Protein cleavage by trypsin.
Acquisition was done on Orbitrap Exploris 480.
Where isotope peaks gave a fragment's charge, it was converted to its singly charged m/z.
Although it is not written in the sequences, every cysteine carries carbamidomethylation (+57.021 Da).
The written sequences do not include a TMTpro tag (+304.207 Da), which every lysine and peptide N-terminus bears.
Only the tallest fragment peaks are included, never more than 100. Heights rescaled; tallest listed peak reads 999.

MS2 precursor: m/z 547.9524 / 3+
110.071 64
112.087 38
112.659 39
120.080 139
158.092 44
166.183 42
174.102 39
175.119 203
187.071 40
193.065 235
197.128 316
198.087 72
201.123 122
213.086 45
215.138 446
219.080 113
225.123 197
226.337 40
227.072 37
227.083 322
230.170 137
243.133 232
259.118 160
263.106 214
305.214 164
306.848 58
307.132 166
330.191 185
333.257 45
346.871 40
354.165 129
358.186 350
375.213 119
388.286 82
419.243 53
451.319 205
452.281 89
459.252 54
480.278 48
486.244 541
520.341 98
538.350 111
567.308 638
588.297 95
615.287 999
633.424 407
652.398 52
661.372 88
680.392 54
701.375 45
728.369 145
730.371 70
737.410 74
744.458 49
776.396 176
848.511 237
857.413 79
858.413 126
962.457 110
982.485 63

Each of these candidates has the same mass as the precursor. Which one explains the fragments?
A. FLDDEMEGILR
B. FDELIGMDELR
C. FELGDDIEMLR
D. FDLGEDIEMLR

D, FDLGEDIEMLR.

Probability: 99%
What each peak is:
m/z 175.119: y1
m/z 419.243: y3
m/z 661.372: y5
m/z 776.396: y6
m/z 962.457: y8
m/z 452.281: b1
m/z 567.308: b2
m/z 680.392: b3
m/z 737.410: b4
m/z 158.092: y1-NH3
m/z 652.398: a3
m/z 112.087: imm R-NH3
m/z 120.080: imm F
m/z 305.214: whole tag